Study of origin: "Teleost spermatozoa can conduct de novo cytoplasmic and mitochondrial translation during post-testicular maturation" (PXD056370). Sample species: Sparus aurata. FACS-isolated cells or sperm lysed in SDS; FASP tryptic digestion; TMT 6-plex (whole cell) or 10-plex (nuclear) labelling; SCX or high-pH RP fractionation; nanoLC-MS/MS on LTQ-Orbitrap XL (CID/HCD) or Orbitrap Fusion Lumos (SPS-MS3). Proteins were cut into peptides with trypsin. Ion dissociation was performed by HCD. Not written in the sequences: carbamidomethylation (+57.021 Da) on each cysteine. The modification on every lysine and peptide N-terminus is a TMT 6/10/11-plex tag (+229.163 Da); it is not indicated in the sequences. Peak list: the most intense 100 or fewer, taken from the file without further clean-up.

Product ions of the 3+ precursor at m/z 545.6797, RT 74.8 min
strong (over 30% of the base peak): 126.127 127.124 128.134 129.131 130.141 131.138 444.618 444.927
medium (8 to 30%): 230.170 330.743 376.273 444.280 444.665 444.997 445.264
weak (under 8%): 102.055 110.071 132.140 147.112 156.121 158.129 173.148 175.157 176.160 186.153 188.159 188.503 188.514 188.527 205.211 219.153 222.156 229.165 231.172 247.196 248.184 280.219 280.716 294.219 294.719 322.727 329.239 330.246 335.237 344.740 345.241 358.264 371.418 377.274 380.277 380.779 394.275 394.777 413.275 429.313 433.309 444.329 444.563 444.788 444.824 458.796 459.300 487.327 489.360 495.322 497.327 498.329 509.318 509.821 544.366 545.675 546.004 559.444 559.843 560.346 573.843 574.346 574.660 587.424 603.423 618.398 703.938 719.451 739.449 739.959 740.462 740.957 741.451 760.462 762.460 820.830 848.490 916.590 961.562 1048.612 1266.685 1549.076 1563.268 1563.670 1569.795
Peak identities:
376.273	y1
489.360	y2
618.398	y3
719.451	y4
848.490	y5
1048.612	y7
587.424	b1
294.219	b1^2
344.740	b2^2
394.275	b3^2
916.590	b4
458.796	b4^2
509.318	b5^2
573.843	b6^2
358.264	y1-H2O
559.444	a1
545.675	precursor^3
102.055	imm. E
230.170	cleaved tag
126.127	reporter ion
127.124	reporter ion
128.134	reporter ion
129.131	reporter ion
130.141	reporter ion
131.138	reporter ion
132.140	reporter ion+i
231.172	cleaved tag+i
294.719	b1^2+i
345.241	b2^2+i
377.274	y1+i
394.777	b3^2+i
459.300	b4^2+i
509.821	b5^2+i
546.004	precursor^3+i
574.346	b6^2+i
Top candidate: KTVETELK
Conf.: 90%
Theoretical neutral mass: 1634.0223 Da
Mass error: -3.1 ppm
Share of listed intensity explained: 60%
Bond coverage: 7 of 7
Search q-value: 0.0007
Protein match: 14-3-3 protein epsilon (LOC115593449, A0A671W001)
Position in protein: 88-95